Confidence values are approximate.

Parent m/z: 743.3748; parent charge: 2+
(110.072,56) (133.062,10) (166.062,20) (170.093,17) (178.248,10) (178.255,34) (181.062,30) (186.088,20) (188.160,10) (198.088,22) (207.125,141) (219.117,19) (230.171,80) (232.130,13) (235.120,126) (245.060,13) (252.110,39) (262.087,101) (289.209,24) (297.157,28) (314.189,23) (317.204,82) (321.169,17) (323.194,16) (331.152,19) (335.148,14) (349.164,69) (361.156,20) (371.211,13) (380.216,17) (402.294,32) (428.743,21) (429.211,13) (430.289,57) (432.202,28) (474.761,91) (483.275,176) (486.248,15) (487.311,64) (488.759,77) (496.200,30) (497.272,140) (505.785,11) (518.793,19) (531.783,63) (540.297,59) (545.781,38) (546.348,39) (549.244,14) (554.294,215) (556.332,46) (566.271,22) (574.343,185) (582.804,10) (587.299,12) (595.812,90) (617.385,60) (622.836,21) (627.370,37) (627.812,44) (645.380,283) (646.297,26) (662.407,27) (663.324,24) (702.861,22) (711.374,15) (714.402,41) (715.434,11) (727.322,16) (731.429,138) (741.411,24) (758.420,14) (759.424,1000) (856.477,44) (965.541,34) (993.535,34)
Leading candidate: [TMT6plex]-SLGSANPHNM[Oxidation]VN (firm)
Chemical formula: C58[13C]4H101N18[15N]O21S | Bond coverage: 11 of 11 | Source protein: Small ribosomal subunit protein uS5 (rpsE, B8G1Y3) | Protein positions: 127-138 | Observed mass: 1484.735 Da | Residues whose order the peaks leave open: none
Annotated peaks: 110.072 = imm H; 133.062 = y1+; 186.088 = internal AN; 207.125 = internal PH-CO; 230.171 = tag ion; 232.130 = y2+; 235.120 = internal PH; 252.110 = internal HN; 262.087 = internal NM[Oxidation]; 289.209 = a1+; 317.204 = b1+; 349.164 = internal NPH; 361.156 = y3-H2O+; 402.294 = a2+; 429.211 = y4-CH4SO+; 430.289 = b2+; 487.311 = b3+; 488.759 = b8-NH3++; 496.200 = internal PHNM[Oxidation]; 497.272 = b8++; 545.781 = b9-NH3++; 546.348 = a4+; 554.294 = b9++; 556.332 = b4-H2O+; 566.271 = y5-CH4SO+; 574.343 = b4+; 617.385 = a5+; 627.370 = b5-H2O+; 627.812 = b10++; 645.380 = b5+; 663.324 = y6-CH4SO+; 711.374 = precursor-CH4SO++; 727.322 = y6+; 731.429 = a6+; 741.411 = b6-H2O+; 759.424 = b6+; 856.477 = b7+; 965.541 = a8+; 993.535 = b8+

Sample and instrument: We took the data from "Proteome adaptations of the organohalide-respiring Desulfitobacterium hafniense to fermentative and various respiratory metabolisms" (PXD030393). Material from Desulfitobacterium hafniense DCB-2 was analysed. The digesting enzyme was trypsin. Instrument: Orbitrap Fusion Lumos, HCD.